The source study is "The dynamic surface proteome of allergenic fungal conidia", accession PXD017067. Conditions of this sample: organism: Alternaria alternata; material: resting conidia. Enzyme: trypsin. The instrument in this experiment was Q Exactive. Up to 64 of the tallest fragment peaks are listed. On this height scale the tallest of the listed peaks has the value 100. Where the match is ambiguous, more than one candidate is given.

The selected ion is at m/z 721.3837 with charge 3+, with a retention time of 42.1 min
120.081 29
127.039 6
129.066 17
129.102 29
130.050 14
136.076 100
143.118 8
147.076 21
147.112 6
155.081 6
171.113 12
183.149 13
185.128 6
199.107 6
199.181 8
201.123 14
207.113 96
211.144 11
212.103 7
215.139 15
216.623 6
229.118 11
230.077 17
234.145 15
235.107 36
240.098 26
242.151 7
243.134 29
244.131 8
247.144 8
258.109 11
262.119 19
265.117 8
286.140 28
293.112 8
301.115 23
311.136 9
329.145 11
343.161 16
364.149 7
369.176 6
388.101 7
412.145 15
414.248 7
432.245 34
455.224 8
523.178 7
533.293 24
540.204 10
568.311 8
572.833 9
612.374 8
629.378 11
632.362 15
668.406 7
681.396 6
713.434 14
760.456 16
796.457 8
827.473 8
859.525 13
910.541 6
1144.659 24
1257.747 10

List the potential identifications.
AYEQANDLLGDIVKVTPTSK
Confidence: 99%

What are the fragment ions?
  129.102 y1-H2O
  136.076 imm Y
  143.118 internal LG-CO
  147.112 y1
  171.113 internal LG
  199.107 internal TP
  201.123 internal VT
  207.113 a2
  229.118 internal DL
  230.077 internal ND
  234.145 y2
  235.107 b2
  240.098 internal EQ-H2O
  258.109 internal EQ
  265.117 internal YE-CO
  286.140 internal LGD
  293.112 internal YE
  301.115 internal AND
  311.136 internal EQA-H2O
  329.145 internal EQA
  343.161 internal NDL
  364.149 b3
  432.245 y4
  533.293 y5
  572.833 y11 2+
  629.378 y12 2+
  632.362 y6
  760.456 y7
  859.525 y8
  1144.659 y11
  1257.747 y12

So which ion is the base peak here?
At m/z 136.076: imm Y, corresponding to the immonium ion of tyrosine.

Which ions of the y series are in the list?
y1, y2, y4, y5, y6, y7, y8, y11 and y12.

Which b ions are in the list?
b2 and b3.